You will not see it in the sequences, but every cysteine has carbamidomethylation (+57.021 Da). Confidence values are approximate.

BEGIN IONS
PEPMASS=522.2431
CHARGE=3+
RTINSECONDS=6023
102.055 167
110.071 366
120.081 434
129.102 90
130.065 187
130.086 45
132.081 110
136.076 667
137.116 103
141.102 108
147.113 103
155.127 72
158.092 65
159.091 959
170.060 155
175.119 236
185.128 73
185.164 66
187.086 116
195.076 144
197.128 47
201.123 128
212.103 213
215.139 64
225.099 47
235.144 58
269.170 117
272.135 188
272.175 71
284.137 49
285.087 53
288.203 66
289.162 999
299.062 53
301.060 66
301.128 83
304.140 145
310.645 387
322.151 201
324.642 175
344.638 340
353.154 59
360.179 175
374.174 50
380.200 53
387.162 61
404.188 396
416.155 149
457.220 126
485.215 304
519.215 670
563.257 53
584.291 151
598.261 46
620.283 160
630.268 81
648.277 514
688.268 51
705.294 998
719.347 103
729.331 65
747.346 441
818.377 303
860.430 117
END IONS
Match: PSHYYVLWDDNR (very strong, 99%)
Molecular formula: C72H97N19O21
Theoretical neutral mass: 1563.7106 Da
Bonds covered: 9 of 11
Protein match: Protein argonaute-1 (AGO1, Q9UL18)
Position in protein: 760-771
Order not shown by the fragments: P1-H3
What each peak is: 110.07 [imm(H)]; 136.08 [imm(Y)]; 158.09 [y1-NH3]; 159.09 [imm(W)]; 175.12 [y1]; 225.10 [int(SH)]; 272.14 [y2-NH3]; 289.16 [y2]; 301.13 [int(HY)]; 304.14 [b3-H2O]; 322.15 [b3]; 324.64 [b5^2]; 344.64 [y5-NH3^2]; 353.15 [y5^2]; 374.17 [b6^2]; 387.16 [y3-NH3]; 404.19 [y3]; 457.22 [a4]; 485.22 [b4]; 519.22 [y4]; 563.26 [int(HYYV)]; 620.28 [a5]; 630.27 [b5-H2O]; 648.28 [b5]; 688.27 [y5-NH3]; 705.29 [y5]; 719.35 [a6]; 729.33 [b6-H2O]; 747.35 [b6]; 818.38 [y6]; 860.43 [b7]

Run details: The sample was taken from Homo sapiens. The sample: material: prostate tissue, FFPE radical prostatectomy; method: Super-SILAC spike-in standard, Q Exactive; extract: whole cell protein extract, FASP digest, SAX fractionation. The protease here was trypsin. Fragmentation was done with HCD.